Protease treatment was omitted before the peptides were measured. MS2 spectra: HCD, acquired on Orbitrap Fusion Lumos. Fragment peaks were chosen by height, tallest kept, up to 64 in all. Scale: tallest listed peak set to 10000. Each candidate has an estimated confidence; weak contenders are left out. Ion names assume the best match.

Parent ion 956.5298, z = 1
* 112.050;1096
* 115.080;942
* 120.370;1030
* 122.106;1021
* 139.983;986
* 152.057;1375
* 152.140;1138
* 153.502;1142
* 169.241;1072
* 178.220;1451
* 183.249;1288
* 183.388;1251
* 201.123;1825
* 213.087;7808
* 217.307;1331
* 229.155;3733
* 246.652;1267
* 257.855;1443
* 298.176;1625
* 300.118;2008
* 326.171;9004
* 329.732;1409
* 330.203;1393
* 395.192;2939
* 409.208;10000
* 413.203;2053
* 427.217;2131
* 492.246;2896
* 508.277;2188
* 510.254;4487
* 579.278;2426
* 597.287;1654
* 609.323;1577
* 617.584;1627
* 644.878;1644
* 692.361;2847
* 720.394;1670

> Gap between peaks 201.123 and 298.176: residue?
The gap equals 97.053 and corresponds to proline (P), which has a residue mass of 97.053.

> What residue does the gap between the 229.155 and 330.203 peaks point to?
Spacing 101.048 -> threonine (T), residue mass 101.048.

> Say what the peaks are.
m/z 229.155: y_2 +PL
m/z 330.203: y_3 +T
m/z 201.123: b_2 +SL
m/z 298.176: b_3 +P
m/z 413.203: b_4 +D
m/z 395.192: b_4-18
m/z 508.277: b_5-18
m/z 609.323: b_6-18

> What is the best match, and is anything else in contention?
- SLPDLTTPL: 99%

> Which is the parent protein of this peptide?
Inactive histone-lysine N-methyltransferase 2E (KMT2E, Q8IZD2), residues 863 to 871.

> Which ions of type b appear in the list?
b2, b3 and b4.

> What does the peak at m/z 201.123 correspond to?
You are looking at b_2 at m/z 201.123, which corresponds to the first 2 residues (SL), charge 1+.